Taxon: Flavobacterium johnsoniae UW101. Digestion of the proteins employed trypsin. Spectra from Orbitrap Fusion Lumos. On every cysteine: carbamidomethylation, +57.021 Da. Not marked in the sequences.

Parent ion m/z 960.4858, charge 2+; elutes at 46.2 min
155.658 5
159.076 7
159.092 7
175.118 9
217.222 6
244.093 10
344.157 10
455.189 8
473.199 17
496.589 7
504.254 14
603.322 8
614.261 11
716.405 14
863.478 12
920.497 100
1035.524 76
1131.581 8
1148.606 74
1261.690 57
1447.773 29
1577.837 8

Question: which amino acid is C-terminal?
Arginine, R.

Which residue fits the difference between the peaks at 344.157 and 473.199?
The distance between the peaks is 129.042, which fits the residue mass of glutamate (E), 129.043.

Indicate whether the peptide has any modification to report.
None to report.

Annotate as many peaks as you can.
y8+ (920.497), y9+ (1035.524), y10+ (1148.606), y11+ (1261.690), y12+ (1447.773), b5+ (473.199), y6+ (716.405), y4+ (504.254), y7+ (863.478), b4+ (344.157), int(NE) (244.093), y1+ (175.118), y10-NH3+ (1131.581), b5-H2O+ (455.189), y5+ (603.322), immonium W (159.092), b2+ (159.076)

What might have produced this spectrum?
TGANEWLIDGFLVNTNR
Probability: 99%
Competing matches: none in contention